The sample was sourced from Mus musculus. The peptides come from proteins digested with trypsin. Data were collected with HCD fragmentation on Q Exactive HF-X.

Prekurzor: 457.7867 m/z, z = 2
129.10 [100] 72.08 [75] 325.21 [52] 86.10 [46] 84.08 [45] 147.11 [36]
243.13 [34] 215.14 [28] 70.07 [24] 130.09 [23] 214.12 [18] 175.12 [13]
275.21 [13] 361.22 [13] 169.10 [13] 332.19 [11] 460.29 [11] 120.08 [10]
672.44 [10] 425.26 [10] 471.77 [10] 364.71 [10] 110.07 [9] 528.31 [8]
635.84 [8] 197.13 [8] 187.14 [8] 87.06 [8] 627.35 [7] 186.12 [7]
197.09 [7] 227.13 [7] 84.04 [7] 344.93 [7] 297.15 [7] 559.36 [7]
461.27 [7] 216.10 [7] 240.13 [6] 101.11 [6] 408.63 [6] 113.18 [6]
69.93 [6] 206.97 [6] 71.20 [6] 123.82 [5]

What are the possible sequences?
LELVKGQK, probability 98%

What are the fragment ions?
72.08 → immonium V
84.04 → immonium E-H2O
84.08 → immonium K-NH3
86.10 → immonium L/I
101.11 → immonium K
129.10 → y1-H2O
130.09 → y1-NH3
147.11 → y1
215.14 → a2
243.13 → b2
332.19 → y3
460.29 → y4
559.36 → y5
672.44 → y6

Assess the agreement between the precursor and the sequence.
Against the calculated m/z of 457.7871, the error is -0.9 ppm.

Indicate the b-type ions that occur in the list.
b2.

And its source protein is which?
Cyclin-dependent kinase 9 (Cdk9, Q99J95), residues 265 to 272.